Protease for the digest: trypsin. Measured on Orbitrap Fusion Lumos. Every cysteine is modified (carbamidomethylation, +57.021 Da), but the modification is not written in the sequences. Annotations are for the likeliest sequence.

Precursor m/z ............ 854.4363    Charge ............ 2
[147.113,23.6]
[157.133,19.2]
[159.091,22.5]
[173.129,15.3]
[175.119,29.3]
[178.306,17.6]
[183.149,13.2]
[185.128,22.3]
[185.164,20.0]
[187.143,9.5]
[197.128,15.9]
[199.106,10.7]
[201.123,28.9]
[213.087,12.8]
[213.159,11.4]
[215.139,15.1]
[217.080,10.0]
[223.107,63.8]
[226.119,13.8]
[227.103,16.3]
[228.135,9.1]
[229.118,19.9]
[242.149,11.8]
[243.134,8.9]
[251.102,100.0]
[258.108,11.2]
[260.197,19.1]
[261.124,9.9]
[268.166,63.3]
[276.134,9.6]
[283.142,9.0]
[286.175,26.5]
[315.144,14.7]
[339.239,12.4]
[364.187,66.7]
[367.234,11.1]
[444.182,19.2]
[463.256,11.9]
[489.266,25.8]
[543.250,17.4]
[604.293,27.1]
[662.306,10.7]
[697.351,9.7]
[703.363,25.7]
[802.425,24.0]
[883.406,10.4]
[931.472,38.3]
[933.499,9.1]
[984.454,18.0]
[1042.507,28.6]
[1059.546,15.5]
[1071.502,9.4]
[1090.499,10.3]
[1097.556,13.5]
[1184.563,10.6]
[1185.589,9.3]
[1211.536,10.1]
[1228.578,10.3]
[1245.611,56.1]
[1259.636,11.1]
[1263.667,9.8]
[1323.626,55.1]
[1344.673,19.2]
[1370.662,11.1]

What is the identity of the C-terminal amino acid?
The residue is lysine (K).

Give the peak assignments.
147.113 = y1+ | 260.197 = y2+ | 489.266 = y4+ | 604.293 = y5+ | 703.363 = y6+ | 802.425 = y7+ | 931.472 = y8+ | 1245.611 = y10+ | 1344.673 = y11+ | 251.102 = b2+ | 364.187 = b3+ | 463.256 = b4+ | 1042.507 = y9-NH3+ | 1228.578 = y10-NH3+ | 223.107 = a2+ | 185.164 = int IV-CO | 201.123 = int EV-CO | 213.159 = int IV | 229.118 = int EV | 258.108 = int QE | 315.144 = int WQ | 159.091 = imm W

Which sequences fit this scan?
SYIVWQEVVDNDIK
Est. probability: 0.99

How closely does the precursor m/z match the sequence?
Since the calculated m/z is 854.4331, the error works out to +3.8 ppm.